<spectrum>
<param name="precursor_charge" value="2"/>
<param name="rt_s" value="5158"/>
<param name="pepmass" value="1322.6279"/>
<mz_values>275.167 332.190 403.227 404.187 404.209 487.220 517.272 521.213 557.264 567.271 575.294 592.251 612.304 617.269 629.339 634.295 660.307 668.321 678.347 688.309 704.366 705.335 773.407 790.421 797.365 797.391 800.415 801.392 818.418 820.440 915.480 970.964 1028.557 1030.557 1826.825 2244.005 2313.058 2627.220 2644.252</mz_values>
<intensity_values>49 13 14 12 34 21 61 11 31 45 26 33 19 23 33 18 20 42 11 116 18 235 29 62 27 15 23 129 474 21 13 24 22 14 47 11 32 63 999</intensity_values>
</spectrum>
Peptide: AIFANGMIPIIC[Carbamidomethyl]C[Carbamidomethyl]GESLETYEAGK - 0.99
Precursor neutral mass: 2643.241 Da; Residues the ladder does not order: A1-F3, G6-M7, I11-L17, A22-K24
Fragment matches: {"y3": 275.17, "b3": 332.19, "b4": 403.23, "y4": 404.21, "b5": 517.27, "b6-NH3": 557.26, "y5": 567.27, "y6": 668.32, "b7-NH3": 688.31, "b7": 705.34, "a8": 790.42, "y7": 797.37, "b8-H2O": 800.42, "b8-NH3": 801.39, "b8": 818.42, "b9": 915.48, "b10": 1028.56, "y16": 1826.83, "y21": 2313.06}

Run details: Protease for the digest: trypsin.